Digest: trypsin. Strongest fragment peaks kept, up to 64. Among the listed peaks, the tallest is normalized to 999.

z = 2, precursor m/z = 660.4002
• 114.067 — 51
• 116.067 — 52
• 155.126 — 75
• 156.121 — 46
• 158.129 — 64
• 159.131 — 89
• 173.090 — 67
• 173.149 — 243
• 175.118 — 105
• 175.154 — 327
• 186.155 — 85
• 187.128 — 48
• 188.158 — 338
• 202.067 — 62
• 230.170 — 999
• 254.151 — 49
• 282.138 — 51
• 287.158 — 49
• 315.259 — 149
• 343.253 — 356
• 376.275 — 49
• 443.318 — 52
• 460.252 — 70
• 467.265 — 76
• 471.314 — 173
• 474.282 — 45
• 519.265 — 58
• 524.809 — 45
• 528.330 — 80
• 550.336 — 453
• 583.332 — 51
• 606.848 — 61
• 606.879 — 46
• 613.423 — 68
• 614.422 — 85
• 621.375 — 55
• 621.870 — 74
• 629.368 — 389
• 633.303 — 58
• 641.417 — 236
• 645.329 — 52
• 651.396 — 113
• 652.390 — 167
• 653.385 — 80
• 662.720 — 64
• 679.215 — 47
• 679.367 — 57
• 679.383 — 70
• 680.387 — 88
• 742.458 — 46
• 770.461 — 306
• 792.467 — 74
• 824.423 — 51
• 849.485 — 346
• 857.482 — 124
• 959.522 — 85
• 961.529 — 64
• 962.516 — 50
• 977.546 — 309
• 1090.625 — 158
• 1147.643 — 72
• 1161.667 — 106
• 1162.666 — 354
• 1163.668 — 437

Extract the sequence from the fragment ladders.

The precursor has m/z 660.4002 and charge 2+, which gives a neutral mass of 1318.786 Da.

y fragments, read from the C-terminus, starting with one water and one proton (19.018):
y1 376.275: +357.257 = K(+229.16)
y3 550.336: +174.061 = a gap consistent with S + S
y4 679.383: +129.047 = E
y5 792.467: +113.084 = L/I
y6 849.485: +57.018 = G
y7 977.546: +128.061 = Q
From the final y ion to the full peptide (MH+): 342.25 = L/I with the terminal +229.16

b ions in order from the N-terminus, measured from a proton (1.007):
b1 343.253: +342.246 = L/I with the terminal +229.16
b2 471.314: +128.061 = Q
b3 528.330: +57.016 = G
b4 641.417: +113.087 = L/I
b5 770.461: +129.044 = E
b6 857.482: +87.021 = S
How far from the last b ion to MH+ minus water? 444.30 = a gap (could be K(+229.16) + S, in either order)

Across the two ladders, b 857.482 to the complement of y 376.275: 87.04 = S

[TMT6plex]-LQGLESSK[TMT6plex] is the matched peptide, and its calculated mass is 1318.786 Da. Telling L from I takes more than these masses.

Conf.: confident
Labelled peaks:
cleaved tag	230.170
a1	315.259
b1	343.253
y1	376.275
a2	443.318
b2	471.314
b3	528.330
y3	550.336
a4	613.423
b4	641.417
precursor-H2O^2	651.396
y4	679.383
b5	770.461
y5	792.467
y6	849.485
b6	857.482
y7-H2O	959.522
y7	977.546